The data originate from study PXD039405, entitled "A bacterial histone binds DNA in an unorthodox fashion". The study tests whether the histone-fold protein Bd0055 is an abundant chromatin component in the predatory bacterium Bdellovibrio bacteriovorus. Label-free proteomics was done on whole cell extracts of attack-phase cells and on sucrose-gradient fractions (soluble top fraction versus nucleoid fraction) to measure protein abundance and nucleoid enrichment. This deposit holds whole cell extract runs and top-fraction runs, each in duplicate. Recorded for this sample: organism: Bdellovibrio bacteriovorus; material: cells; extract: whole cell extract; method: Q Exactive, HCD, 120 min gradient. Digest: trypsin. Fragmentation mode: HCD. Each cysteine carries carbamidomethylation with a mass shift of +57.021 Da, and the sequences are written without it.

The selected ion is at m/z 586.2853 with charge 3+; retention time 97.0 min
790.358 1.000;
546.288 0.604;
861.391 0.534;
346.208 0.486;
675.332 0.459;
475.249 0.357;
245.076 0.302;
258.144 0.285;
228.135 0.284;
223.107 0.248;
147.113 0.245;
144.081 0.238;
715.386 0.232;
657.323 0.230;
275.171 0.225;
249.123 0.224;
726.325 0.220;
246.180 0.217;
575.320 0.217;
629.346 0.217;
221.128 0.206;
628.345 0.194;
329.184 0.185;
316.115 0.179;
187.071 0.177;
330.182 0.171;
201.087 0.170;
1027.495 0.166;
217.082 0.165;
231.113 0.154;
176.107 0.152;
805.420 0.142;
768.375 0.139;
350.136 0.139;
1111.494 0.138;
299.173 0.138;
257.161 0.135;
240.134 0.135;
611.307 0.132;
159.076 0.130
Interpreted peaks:
y1	147.113
AS internal	159.076
AD internal	187.071
EA internal	201.087
DE-CO internal	217.082
a2	221.128
VQ internal	228.135
b2-H2O	231.113
DE internal	245.076
b2	249.123
y2-H2O	257.161
y2-NH3	258.144
y2	275.171
QVA internal	299.173
ADE internal	316.115
y3-NH3	329.184
b3-H2O	330.182
y3	346.208
YAD internal	350.136
y4	475.249
y5	546.288
b5	575.320
b6-H2O	628.345
y6-H2O	657.323
y6	675.332
b7-H2O	715.386
y7	790.358
y8	861.391
y10	1111.494
Sequences that fit:
1. FTVQVASYADEAEAQK (confidence 0.99)
Modified residues: none
Elemental formula: C77H117N19O28
Cleavages seen: 11 of 15
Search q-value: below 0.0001
Protein match: SPOR domain-containing protein (B9G79_02770, A0A1Z3N5A6)
Residues: 198-213
Species: Bdellovibrio bacteriovorus
Measured neutral mass: 1755.834 Da
Residues whose order the peaks leave open: F1-T2, V3-V5, S7-Y8